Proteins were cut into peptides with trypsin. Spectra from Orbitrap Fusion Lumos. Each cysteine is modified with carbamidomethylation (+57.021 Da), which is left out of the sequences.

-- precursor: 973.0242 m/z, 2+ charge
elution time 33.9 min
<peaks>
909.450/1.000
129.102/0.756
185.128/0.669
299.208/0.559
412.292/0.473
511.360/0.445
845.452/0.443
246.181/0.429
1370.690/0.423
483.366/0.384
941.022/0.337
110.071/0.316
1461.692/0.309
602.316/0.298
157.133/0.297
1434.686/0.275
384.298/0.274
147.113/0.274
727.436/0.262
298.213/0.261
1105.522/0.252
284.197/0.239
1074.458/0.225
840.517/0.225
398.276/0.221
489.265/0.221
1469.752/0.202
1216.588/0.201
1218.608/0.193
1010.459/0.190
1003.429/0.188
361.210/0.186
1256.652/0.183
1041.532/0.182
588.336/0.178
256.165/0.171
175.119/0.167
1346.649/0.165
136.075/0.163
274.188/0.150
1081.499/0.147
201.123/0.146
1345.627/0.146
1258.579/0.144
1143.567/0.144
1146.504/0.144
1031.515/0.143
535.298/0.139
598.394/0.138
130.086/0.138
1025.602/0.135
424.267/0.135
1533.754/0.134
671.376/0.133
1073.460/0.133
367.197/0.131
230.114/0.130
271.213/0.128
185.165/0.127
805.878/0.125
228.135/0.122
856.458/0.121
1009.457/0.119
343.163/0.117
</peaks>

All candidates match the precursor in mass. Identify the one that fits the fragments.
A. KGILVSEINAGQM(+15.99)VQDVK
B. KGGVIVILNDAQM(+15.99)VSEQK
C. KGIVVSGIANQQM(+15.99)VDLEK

Chosen: A (KGILVSEINAGQM(+15.99)VQDVK). The b and y ions that match come to 16 for A, 1 for B and 3 for C.

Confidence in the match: near certain, 99%
Peak labels: 129.102 [y_1-H2O] | 299.208 [b_3] | 412.292 [b_4] | 511.360 [b_5] | 246.181 [y_2] | 1370.690 [y_13-CH4SO] | 483.366 [a_5] | 941.022 [p-CH4SO++] | 1434.686 [y_13] | 384.298 [a_4] | 147.113 [y_1] | 727.436 [b_7] | 1105.522 [y_10] | 284.197 [internal-GIL] | 840.517 [b_8] | 489.265 [y_4] | 1469.752 [y_14-CH4SO] | 1218.608 [y_11] | 361.210 [y_3] | 1041.532 [y_10-CH4SO] | 588.336 [y_5] | 598.394 [b_6] | 130.086 [y_1-NH3] | 1025.602 [b_10] | 1533.754 [y_14] | 671.376 [y_6-CH4SO] | 271.213 [a_3] | 856.458 [y_8-CH4SO] | 343.163 [internal-VQD]